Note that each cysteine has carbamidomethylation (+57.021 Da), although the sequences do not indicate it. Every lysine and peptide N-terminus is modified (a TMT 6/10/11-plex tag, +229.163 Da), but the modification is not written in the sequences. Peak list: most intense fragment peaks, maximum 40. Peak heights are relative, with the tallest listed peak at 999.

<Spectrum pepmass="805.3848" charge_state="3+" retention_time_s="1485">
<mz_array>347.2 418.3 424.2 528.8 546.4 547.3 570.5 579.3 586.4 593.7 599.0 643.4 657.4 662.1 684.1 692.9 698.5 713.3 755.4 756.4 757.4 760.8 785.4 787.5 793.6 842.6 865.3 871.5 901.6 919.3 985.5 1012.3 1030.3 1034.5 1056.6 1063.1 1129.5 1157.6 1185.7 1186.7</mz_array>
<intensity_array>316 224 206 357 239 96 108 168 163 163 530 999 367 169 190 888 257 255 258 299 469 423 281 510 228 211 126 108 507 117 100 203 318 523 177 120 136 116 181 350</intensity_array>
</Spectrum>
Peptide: AEGVALTNATGAVESTS(ph)QAGDR, low; or AEGVALTNATGAVES(ph)TSQAGDR, very low; or AEGVALTNATGAVEST(ph)SQAGDR, very low
The doubt is over which residue is modified.
Identified fragments for the leading candidate: 347.2 y3, 418.3 y4, 528.8 b9++, 546.4 y5, 547.3 y5 isotope, 586.4 b4, 599.0 b11-H2O++, 643.4 b12++, 657.4 b5, 684.1 b13-H2O++, 692.9 b13++, 713.3 y6, 757.4 b14++, 842.6 b16-H2O++, 871.5 b7, 901.6 y8, 985.5 b8 or b19-H3PO4++, 1012.3 y9-H2O, 1030.3 y9, 1034.5 b19++, 1056.6 b9, 1063.1 b20++, 1129.5 y10, 1157.6 b10

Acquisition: The sample was taken from Homo sapiens. The study asks which protein expression and phosphorylation changes follow microtubule depolymerization by vincristine in G1-phase primary acute lymphoblastic leukemia cells. Elutriated G1 cells were treated with vehicle or vincristine for 12 h, with or without palbociclib pretreatment to block death induction, in biological triplicate and measured by TMT-multiplexed phosphoproteomics and total proteomics. The sample was digested using trypsin. MS instrument: Orbitrap Fusion Lumos. Fragments were measured at unit resolution, so match them within 0.5 m/z.